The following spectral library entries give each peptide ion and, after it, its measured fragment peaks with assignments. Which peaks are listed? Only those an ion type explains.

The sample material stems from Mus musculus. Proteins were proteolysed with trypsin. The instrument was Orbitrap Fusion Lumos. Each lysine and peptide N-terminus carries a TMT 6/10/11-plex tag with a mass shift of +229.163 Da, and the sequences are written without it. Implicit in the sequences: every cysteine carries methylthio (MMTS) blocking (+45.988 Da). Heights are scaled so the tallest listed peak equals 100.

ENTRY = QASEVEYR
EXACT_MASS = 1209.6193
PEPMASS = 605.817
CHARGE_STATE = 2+
Ion m/z, Abund, Annotation
873.450, 100, b6
338.182, 99, y2
645.340, 63, b4
744.408, 46, b5
175.119, 36, y1
853.404, 32, y7
230.170, 32, intact tag
358.229, 24, b1
566.293, 19, y4
136.075, 19, imm. Y
321.156, 18, y2-NH3
429.265, 14, b2
845.455, 14, a6
596.811, 13, precursor-H2O^2
330.234, 13, a1
158.092, 12, y1-NH3
782.367, 11, y6
597.304, 11, precursor-NH3^2
1036.509, 11, b7
617.345, 10, a4
516.297, 9, b3
716.413, 7, a5
102.055, 5, imm. E
1008.516, 4, a7
112.087, 4, imm. R-NH3
401.271, 3, a2
695.335, 3, y5
467.224, 3, y3
627.330, 3, b4-H2O
498.287, 3, b3-H2O
855.439, 3, b6-H2O
450.198, 3, y3-NH3
229.118, 2, internal EV
856.424, 2, b6-NH3
387.187, 2, internal ASEV
488.302, 2, a3
549.265, 1, y4-NH3
628.314, 1, b4-NH3
157.108, 1, y1-H2O
159.076, 1, internal AS
217.082, 1, internal SE
288.119, 1, internal ASE
Confidence: 99%

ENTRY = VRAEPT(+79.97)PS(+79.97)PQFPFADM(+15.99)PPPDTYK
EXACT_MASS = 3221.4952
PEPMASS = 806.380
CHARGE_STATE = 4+
Ion m/z, Abund, Annotation
475.262, 100, y6^2
852.465, 93, y5
949.518, 83, y6
523.789, 74, y7^2
376.275, 70, y1
865.508, 69, b6-H3PO4
685.418, 52, b4
431.191, 48, internal PFAD
640.386, 47, y3
230.169, 47, intact tag
1046.570, 42, y7
751.873, 40, b11-H3PO4^2+i
751.374, 28, b11-H3PO4^2
966.967, 27, b15-H3PO4^2+i
433.257, 27, b6-H3PO4^2
426.736, 26, y5^2
217.133, 25, internal FP-CO
755.413, 23, y4
565.283, 23, b8-H3PO4^2
120.080, 21, imm. F
800.361, 21, b11^2
539.338, 19, y2
677.838, 19, b10-H3PO4^2
1129.558, 19, b8-H3PO4
727.327, 16, b10^2+i
578.226, 16, internal PFADM(+15.99)
966.466, 15, b15-H3PO4^2
316.165, 14, internal PFA
245.128, 14, internal FP
726.828, 13, b10^2
226.118, 12, internal PQ
343.213, 12, b4^2
834.454, 10, y5-H2O
213.086, 9, internal PD
417.730, 8, y5-H2O^2
263.069, 8, internal DM(+15.99)
1015.953, 8, b15^2+i
329.238, 7, b1
195.112, 7, internal PP
373.186, 7, internal PQF
310.140, 7, internal PPD
102.055, 6, imm. E
407.191, 6, internal PPPD
301.243, 6, a1
167.117, 6, internal PP-CO
657.422, 6, a4
556.377, 6, b3
136.075, 5, imm. Y
873.433, 5, b13-H3PO4^2
1015.454, 5, b15^2
Confidence: 99%

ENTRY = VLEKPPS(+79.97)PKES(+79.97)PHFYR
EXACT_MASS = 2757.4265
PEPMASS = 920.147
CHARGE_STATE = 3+
Ion m/z, Abund, Annotation
230.170, 100, intact tag
719.362, 27, y5
175.119, 17, y1
928.625, 15, b4
686.874, 12, y9-H3PO4^2+i
596.378, 11, b7-H3PO4^2
110.071, 11, imm. H
1191.747, 10, b7-H3PO4
686.373, 10, y9-H3PO4^2
329.238, 10, b1
887.493, 9, precursor-H3PO4^3
464.815, 8, b4^2
571.365, 8, b3
788.383, 7, y6-H3PO4
301.244, 7, a1
102.055, 5, imm. E
442.322, 5, b2
338.183, 4, y2
543.370, 4, a3
112.087, 4, imm. R-NH3
485.250, 3, y3
Confidence: 99%

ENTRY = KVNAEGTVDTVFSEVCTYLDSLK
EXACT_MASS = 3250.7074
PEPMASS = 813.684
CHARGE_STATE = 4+
Ion m/z, Abund, Annotation
737.920, 100, b10^2+i
737.419, 97, b10^2
787.454, 84, b11^2+i
376.275, 72, y1
786.953, 68, b11^2
691.418, 64, y4
728.414, 63, b10-H2O^2
686.895, 60, b9^2
576.391, 53, y3
804.502, 43, y5
778.449, 35, b11-H2O^2+i
120.080, 34, imm. F
777.948, 33, b11-H2O^2
860.989, 31, b12^2+i
489.359, 27, y2
579.847, 26, b7^2
895.499, 24, b13-H2O^2+i
629.382, 24, b8^2
860.487, 23, b12^2
969.025, 23, b14^2+i
960.020, 21, b14-NH3^2
136.075, 21, imm. Y
967.565, 17, y6
230.170, 16, intact tag
894.998, 15, b13-H2O^2
1217.610, 15, y8
968.523, 15, b14^2
959.519, 13, b14-H2O^2
1068.612, 10, y7
217.097, 9, internal FS-H2O
904.003, 9, b13^2
217.081, 9, internal DT
500.812, 8, b5^2
346.139, 8, internal FSE-H2O
199.071, 7, internal DT-H2O
237.123, 6, internal TY-CO
570.842, 6, b7-H2O^2
1018.558, 6, b15^2+i
673.408, 5, y4-H2O
620.376, 5, b8-H2O^2
298.139, 5, internal TVD-H2O
316.150, 5, internal TVD
1134.576, 5, b17-NH3^2
102.055, 5, imm. E
235.107, 5, internal FS
786.492, 4, y5-H2O
529.323, 4, b6^2
364.150, 4, internal FSE
201.123, 3, internal TV
1018.060, 3, b15^2
265.118, 3, internal TY
558.381, 3, y3-H2O
1000.618, 3, b5
183.112, 3, internal TV-H2O
229.118, 3, internal EV
1257.757, 2, b8
1134.078, 2, b17-H2O^2
189.087, 2, internal DT-CO
1158.686, 2, b7
463.218, 2, internal DTVF
436.292, 2, b4^2
Confidence: 99%

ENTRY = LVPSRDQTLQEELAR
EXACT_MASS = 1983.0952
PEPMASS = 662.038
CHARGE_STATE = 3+
Ion m/z, Abund, Annotation
813.939, 100, b12^2+i
442.322, 84, b2
175.119, 65, y1
813.437, 56, b12^2
749.417, 54, b11^2+i
230.170, 51, intact tag
748.917, 47, b11^2
772.398, 45, y13^2+i
343.254, 43, b1
821.931, 42, y14^2+i
656.369, 41, precursor-NH3^3
870.480, 39, b13^2+i
771.896, 37, y13^2
745.383, 33, y6
359.240, 31, y3
821.430, 28, y14^2
449.271, 26, b6^2
858.466, 26, y7
488.282, 24, y4
1087.571, 22, y9
959.514, 22, y8
617.325, 22, y5
869.979, 19, b13^2
620.366, 18, b9^2
229.129, 17, y2-NH3
684.395, 16, b10^2
315.259, 16, a1
1203.601, 14, y10+i
158.092, 14, y1-NH3
880.506, 13, b6-NH3
763.885, 13, y13-NH3^2+i
1202.599, 13, y10
563.824, 12, b8^2
414.327, 12, a2
728.360, 12, y6-NH3
246.156, 10, y2
763.385, 10, y13-NH3^2
102.055, 10, imm. E
626.407, 10, b4
391.757, 9, b5^2
656.035, 9, precursor-H2O^3
241.081, 9, internal EE-H2O
804.929, 9, b12-NH3^2
765.481, 8, b5-NH3
1071.548, 7, y9-NH3+i
101.071, 7, imm. Q
258.108, 6, internal QE
1070.550, 6, y9-NH3
1185.569, 6, y10-NH3
1526.760, 5, y13-NH3+i
112.087, 5, imm. R-NH3
1008.565, 5, b7-NH3
259.092, 5, internal EE
727.372, 5, y6-H2O
157.108, 5, y1-H2O
1525.753, 5, y13-NH3
555.314, 4, b8-NH3^2
740.408, 4, b11-NH3^2
Confidence: 99%